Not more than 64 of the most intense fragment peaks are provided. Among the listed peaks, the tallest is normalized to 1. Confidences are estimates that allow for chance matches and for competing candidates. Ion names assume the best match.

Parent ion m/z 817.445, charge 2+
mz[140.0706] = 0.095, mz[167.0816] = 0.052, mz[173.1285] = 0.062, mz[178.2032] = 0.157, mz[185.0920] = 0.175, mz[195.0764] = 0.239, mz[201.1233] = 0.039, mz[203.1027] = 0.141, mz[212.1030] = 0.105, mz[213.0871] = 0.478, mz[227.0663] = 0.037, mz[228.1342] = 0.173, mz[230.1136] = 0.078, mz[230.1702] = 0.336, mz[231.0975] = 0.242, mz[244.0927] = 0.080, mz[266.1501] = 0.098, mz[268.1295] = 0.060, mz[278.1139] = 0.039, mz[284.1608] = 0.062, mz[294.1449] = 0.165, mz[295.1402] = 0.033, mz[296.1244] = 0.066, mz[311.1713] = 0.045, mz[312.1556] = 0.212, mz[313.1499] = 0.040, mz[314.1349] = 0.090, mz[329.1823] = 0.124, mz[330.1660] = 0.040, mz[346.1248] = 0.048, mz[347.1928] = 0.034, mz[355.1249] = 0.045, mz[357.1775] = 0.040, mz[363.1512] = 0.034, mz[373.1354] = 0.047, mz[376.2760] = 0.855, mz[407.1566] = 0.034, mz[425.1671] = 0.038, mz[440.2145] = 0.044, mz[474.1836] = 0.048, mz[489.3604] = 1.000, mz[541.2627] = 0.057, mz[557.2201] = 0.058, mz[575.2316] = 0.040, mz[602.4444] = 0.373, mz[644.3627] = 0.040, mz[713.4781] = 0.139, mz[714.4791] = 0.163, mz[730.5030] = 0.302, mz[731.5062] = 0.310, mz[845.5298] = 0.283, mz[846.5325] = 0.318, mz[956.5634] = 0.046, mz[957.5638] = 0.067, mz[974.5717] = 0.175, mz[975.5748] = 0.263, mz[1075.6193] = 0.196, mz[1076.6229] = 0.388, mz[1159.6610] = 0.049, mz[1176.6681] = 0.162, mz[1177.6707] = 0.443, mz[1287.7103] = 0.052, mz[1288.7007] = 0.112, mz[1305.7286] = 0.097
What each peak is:
ion	m/z
y1 +K[TMT6plex]	376.2760
y2 +L	489.3604
y3 +I	602.4444
y4 +Q	730.5030
y5 +D	845.5298
y6 +E	974.5717
y7 +T	1075.6193
y8 +T	1176.6681
b2 +ET	231.0975
b3 +V	330.1660
y4-17	713.4781
y6-18	956.5634
y9-17	1287.7103
b2-18	213.0871
b3-18	312.1556
b4-18	440.2145
b5-18	541.2627
a2	203.1027
internal TV-28	173.1285
internal TV	201.1233
internal QT-18	212.1030
internal VQ	228.1342
internal QT	230.1136
internal DQ	244.0927
internal TVQ-18	311.1713
internal TVQ	329.1823
internal TED	346.1248
internal EDQ-18	355.1249
internal DQI	357.1775
internal EDQ	373.1354
internal TEDQ	474.1836
whole tag	230.1702
First choice: ETVQTTEDQILK[TMT6plex]
Estimated confidence: 99%
Runners-up: nothing close
Modified residues: a TMT 6/10/11-plex tag on K12
Elemental formula: C67[13C]4H121N16[15N]O26
Theoretical neutral mass: 1632.8773 Da
Intensity explained: 61%
Bond coverage: 10 of 11
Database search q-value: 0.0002

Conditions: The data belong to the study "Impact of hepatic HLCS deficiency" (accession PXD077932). Sample: Mus musculus. Conditions of this sample: run type: fraction series; material: liver; genotype: Hlcs floxed; time: 24 h fasted; tmt mix: eGFP-injected control and iCre-injected Hlcs liver knockout; fraction: 2. Enzyme used for proteolysis: trypsin. Spectra were recorded on Orbitrap Fusion Lumos using HCD fragmentation.